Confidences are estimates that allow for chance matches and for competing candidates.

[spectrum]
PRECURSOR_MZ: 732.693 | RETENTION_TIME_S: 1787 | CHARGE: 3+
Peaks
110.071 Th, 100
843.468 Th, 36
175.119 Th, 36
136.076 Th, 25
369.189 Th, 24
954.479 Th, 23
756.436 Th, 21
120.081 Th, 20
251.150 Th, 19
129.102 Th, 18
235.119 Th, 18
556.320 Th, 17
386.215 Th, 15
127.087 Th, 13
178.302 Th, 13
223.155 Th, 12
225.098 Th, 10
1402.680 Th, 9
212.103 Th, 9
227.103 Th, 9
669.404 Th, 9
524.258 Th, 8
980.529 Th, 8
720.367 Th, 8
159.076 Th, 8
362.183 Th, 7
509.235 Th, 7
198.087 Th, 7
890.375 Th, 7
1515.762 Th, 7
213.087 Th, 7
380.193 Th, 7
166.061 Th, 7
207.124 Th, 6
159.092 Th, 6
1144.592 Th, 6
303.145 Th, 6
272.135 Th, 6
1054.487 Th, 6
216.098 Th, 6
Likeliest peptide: ASGSELHLEEYHSSLGLPNR (secure, 99%)
Modified residues: none | Intensity explained: 66% | Bond coverage: 9 of 19 | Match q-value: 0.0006 | Protein's organism: Scylla paramamosain | Specificity: one end was not made by the enzyme | Order not shown by the fragments: A1-S2, S4-Y11, G16-L17, P18-N19
Labelled peaks:
ion	m/z
imm(H)	110.071
imm(Y)	136.076
b2	159.076
y1	175.119
b3-18	198.087
internal-PN	212.103
b3	216.098
internal-LH-28	223.155
internal-HS	225.098
internal-LH	251.150
y2-17	272.135
internal-ELH-18	362.183
y3-17	369.189
internal-ELH	380.193
y3	386.215
internal-HLEE	509.235
y5	556.320
y6	669.404
y7	756.436
y8	843.468
y9	980.529

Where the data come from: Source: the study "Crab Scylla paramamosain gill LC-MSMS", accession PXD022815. Biological source: Scylla paramamosain. enzyme=trypsin. Spectra were recorded on Orbitrap Fusion Lumos using HCD fragmentation.